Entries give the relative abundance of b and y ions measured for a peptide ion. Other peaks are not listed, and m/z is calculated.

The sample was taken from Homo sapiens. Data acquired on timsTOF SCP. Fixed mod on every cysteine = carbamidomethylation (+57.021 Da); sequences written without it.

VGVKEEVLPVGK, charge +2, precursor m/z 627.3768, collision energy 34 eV
    256.166,153 <b3>
    303.203,409 <y3>
    384.261,229 <b4>
    400.255,1000 <y4>
    513.303,234 <b5>
    513.340,275 <y5>
    612.408,174 <y6>
    642.346,275 <b6>
    741.414,253 <b7>
    741.451,338 <y7>
    854.498,319 <b8>
    870.493,185 <y8>
    951.551,109 <b9>
    998.588,221 <y9>
    1050.619,207 <b10>
    1107.641,95 <b11>
    1154.678,147 <y11>

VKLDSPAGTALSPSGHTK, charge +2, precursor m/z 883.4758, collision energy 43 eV
    341.255,814 <b3>
    456.282,709 <b4>
    543.314,1000 <b5>
    626.326,686 <y6>
    713.358,541 <y7>
    869.473,686 <b9>
    998.527,379 <y10>
    1223.638,314 <y13>

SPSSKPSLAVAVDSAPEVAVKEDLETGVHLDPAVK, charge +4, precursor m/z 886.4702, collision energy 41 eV
    414.271,701 <y4>
    428.232,537 <b9^2+>
    468.269,421 <y9^2+>
    487.251,518 <b5>
    513.285,726 <b11^2+>
    620.333,1000 <b13^2+>
    784.420,360 <b8>
    855.457,884 <b9>
    954.525,476 <b10>
    1025.563,329 <b11>
    1397.727,439 <b15>

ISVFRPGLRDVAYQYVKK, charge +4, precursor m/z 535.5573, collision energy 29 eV
    275.208,676 <y2>
    374.276,324 <y3>
    450.253,505 <y7^2+>
    537.340,1000 <y4>
    571.327,786 <b10^2+>
    603.361,599 <b5>
    620.862,593 <b11^2+>
    656.380,758 <b12^2+>
    665.398,363 <y5>
    737.912,494 <b13^2+>
    801.941,632 <b14^2+>
    828.461,390 <y6>
    883.473,500 <b15^2+>
    933.007,335 <b16^2+>

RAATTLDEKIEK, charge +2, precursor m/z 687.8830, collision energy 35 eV
    276.155,798 <y2>
    389.239,895 <y3>
    501.278,1000 <b5>
    517.334,342 <y4>
    614.362,474 <b6>
    646.377,710 <y5>
    729.389,833 <b7>
    858.432,342 <b8>
    986.527,807 <b9>

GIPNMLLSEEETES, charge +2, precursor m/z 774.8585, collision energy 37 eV
    336.140,608 <y3>
    465.183,575 <y4>
    513.249,558 <b5>
    594.225,625 <y5>
    626.333,1000 <b6>
    723.268,758 <y6>
    739.417,458 <b7>
    810.300,650 <y7>
    826.449,267 <b8>
    955.492,583 <b9>
    1036.468,92 <y9>
    1213.577,667 <b11>
    1314.625,217 <b12>

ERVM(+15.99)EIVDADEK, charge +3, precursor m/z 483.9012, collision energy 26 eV
    266.631,600 <b4^2+>
    276.155,300 <y2>
    286.151,615 <b2>
    331.152,535 <b5^2+>
    385.219,330 <b3>
    387.694,590 <b6^2+>
    391.182,580 <y3>
    462.219,1000 <y4>
    532.255,470 <b4>
    577.246,435 <y5>
    661.297,770 <b5>
    676.315,685 <y6>
    774.381,110 <b6>
    789.399,240 <y7>
    918.441,235 <y8>
    988.477,135 <b8>

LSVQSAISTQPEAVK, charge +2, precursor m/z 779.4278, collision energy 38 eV
    300.192,255 <b3>
    317.218,362 <y3>
    428.250,1000 <b4>
    515.282,272 <b5>
    543.314,575 <y5>
    586.320,170 <b6>
    671.372,200 <y6>
    699.404,426 <b7>
    772.420,443 <y7>
    786.436,255 <b8>
    859.452,506 <y8>
    972.536,366 <y9>
    1015.542,332 <b10>
    1130.605,157 <y11>
    1241.637,345 <b12>
    1258.664,145 <y12>

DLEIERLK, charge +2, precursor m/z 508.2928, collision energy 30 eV
    229.118,303 <b2>
    358.161,342 <b3>
    416.298,382 <y3>
    471.245,312 <b4>
    545.341,1000 <y4>
    658.425,957 <y5>
    756.389,76 <b6>
    787.467,497 <y6>
    869.473,66 <b7>
    900.551,296 <y7>

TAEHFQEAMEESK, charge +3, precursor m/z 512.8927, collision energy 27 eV
    302.135,884 <b3>
    363.187,740 <y3>
    422.185,904 <b7^2+>
    439.194,719 <b4>
    492.230,863 <y4>
    586.262,630 <b5>
    618.272,822 <y10^2+>
    623.271,938 <y5>
    682.793,781 <y11^2+>
    694.308,1000 <y6>
    714.321,630 <b6>
    718.312,973 <y12^2+>
    823.350,678 <y7>
    843.363,144 <b7>
    914.400,438 <b8>
    951.409,609 <y8>
    1098.477,630 <y9>

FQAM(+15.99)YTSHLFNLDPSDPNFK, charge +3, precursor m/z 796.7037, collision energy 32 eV
    276.134,1000 <b2>
    294.181,596 <y2>
    347.171,445 <b3>
    402.698,658 <y7^2+>
    460.211,712 <y8^2+>
    491.708,185 <b8^2+>
    494.207,301 <b4>
    505.277,575 <y4>
    548.250,706 <b9^2+>
    620.304,431 <y5>
    621.784,562 <b10^2+>
    647.309,493 <y11^2+>
    657.270,493 <b5>
    678.806,438 <b11^2+>
    707.336,356 <y6>
    735.348,671 <b12^2+>
    792.861,651 <b13^2+>
    804.389,473 <y7>
    919.416,308 <y8>
    942.417,616 <b16^2+>
    947.952,733 <y16^2+>
    1021.470,144 <y17^2+>
    1056.988,479 <y18^2+>
    1146.543,404 <y10>
    1293.611,137 <y11>

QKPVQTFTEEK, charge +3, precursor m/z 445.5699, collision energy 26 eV
    276.155,520 <y2>
    327.161,177 <y5^2+>
    405.198,463 <y3>
    453.282,364 <b4>
    465.756,442 <b8^2+>
    506.246,944 <y4>
    539.774,320 <y9^2+>
    581.341,303 <b5>
    653.314,398 <y5>
    754.362,1000 <y6>
    882.420,584 <y7>
    1078.542,87 <y9>